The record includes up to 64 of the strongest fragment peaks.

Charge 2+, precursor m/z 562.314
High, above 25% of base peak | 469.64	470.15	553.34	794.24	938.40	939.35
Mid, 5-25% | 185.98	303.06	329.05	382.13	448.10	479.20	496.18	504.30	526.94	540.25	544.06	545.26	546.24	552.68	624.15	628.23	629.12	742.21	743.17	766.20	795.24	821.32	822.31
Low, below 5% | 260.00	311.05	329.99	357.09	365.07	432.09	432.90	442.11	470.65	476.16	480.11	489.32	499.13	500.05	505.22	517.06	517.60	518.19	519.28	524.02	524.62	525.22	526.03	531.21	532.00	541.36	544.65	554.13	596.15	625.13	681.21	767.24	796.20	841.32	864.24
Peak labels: y(2) at 303.06; y(3) at 432.09; y(4) at 531.21; y(5) at 628.23; y(6) at 742.21; y(7) at 841.32; y(8) at 938.40; y(8)^2 at 469.64; b(2) at 185.98; b(4) at 382.13; b(5) at 496.18; b(8) at 821.32; b(4)-17 at 365.07; b(5)-17 at 479.20; p-18^2 at 553.34; b(5)-17 iso1 at 480.11; y(5) iso1 at 629.12; y(6) iso1 at 743.17; b(8) iso1 at 822.31; y(8) iso1 at 939.35
Putative peptide: GKPVNPVEQR - 0.99
PTMs: none | Molecular formula: C48H82N16O15 | Monoisotopic mass: 1122.6146 Da | Matched intensity: 56% | Bonds covered: 7 of 9 | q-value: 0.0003 | Source protein: Complement C1r subcomponent (C1R, P00736) | Protein positions: 452-461 | Cleavage: one end was not made by the enzyme

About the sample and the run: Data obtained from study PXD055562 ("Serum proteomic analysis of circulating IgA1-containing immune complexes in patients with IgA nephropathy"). The sample was prepared from Homo sapiens. The study asks which serum proteins travel with IgA1 in circulating immune complexes in IgA nephropathy. Serum IgA1 from patients and healthy controls was purified and separated by size exclusion chromatography into three molecular forms: immune complexes, polymeric IgA1 and monomeric IgA1. Each form was proteolytically digested and its proteome profiled by LC-MS. The sample: material: blood serum; extract: IgA1 immune complex fraction. Cleavage enzyme: trypsin. Spectrometer: LTQ Orbitrap Velos. Fragment m/z values are accurate only to about 0.5.